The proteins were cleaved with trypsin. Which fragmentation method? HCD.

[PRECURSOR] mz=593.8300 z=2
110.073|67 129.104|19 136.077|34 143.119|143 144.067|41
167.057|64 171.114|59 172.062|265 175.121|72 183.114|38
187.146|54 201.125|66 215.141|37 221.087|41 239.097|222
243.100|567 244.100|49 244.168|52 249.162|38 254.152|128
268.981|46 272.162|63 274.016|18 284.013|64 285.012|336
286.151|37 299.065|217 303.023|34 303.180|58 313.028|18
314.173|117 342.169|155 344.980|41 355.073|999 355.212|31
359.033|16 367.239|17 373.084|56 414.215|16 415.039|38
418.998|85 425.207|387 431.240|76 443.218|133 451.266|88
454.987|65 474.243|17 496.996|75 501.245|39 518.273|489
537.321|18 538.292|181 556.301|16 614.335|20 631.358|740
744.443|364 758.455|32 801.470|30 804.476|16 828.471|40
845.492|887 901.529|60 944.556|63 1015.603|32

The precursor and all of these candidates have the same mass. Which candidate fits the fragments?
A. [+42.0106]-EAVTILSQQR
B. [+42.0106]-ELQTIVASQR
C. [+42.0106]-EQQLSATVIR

Candidate A: [+42.0106]-EAVTILSQQR. Number of matched b and y ions: 14 for A, 4 for B and 3 for C.

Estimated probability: 99%
Interpreted peaks:
AV-CO internal	143.119
a1	144.067
AV internal	171.114
b1	172.062
y1	175.121
VT-H2O internal	183.114
TI-CO internal	187.146
VT internal	201.125
TI internal	215.141
b2	243.100
AVT-H2O internal	254.152
AVT internal	272.162
y2-NH3	286.151
y2	303.180
a3	314.173
b3	342.169
y3-NH3	414.215
b4-H2O	425.207
y3	431.240
b4	443.218
y4-NH3	501.245
y4	518.273
b5-H2O	538.292
b5	556.301
y5-NH3	614.335
y5	631.358
y6	744.443
y7-NH3	828.471
y7	845.492
y8	944.556
y9	1015.603